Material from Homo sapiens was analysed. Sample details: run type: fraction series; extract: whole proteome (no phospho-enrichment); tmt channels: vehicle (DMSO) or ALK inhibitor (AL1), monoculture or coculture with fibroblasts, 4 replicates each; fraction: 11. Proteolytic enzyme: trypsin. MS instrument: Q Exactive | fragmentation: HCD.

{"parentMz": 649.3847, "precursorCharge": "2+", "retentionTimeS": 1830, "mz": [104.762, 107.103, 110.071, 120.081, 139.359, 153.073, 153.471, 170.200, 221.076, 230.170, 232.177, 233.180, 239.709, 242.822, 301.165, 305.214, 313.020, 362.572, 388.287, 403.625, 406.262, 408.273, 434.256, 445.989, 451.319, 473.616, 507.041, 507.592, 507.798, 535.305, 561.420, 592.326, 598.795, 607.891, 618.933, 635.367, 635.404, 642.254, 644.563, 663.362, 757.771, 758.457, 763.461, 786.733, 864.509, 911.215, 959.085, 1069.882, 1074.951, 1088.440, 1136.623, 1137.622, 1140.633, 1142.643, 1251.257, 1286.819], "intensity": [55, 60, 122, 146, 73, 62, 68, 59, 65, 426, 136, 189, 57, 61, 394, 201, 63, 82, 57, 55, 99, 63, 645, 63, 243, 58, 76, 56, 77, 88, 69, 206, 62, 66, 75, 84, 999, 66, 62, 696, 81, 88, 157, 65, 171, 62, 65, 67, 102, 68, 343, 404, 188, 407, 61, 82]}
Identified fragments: 635.40 (y3); 663.36 (b4); 434.26 (b1); 451.32 (y1); 592.33 (b3); 305.21 (whole tag); 864.51 (y6); 763.46 (y5); 406.26 (a1); 535.31 (b2); 635.37 (a4)
Proposed sequence: (tmtpro)-ETGAPSK(tmtpro)
Match probability: 95%
PTMs: a TMTpro tag on the N-terminus and a TMTpro tag on K7
Mass error: +1.1 ppm
Intensity explained: 41%
Cleavages seen: 5 of 6
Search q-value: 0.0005
Taxon: Homo sapiens
Neutral mass: 1296.755 Da
Order not shown by the fragments: P5-S6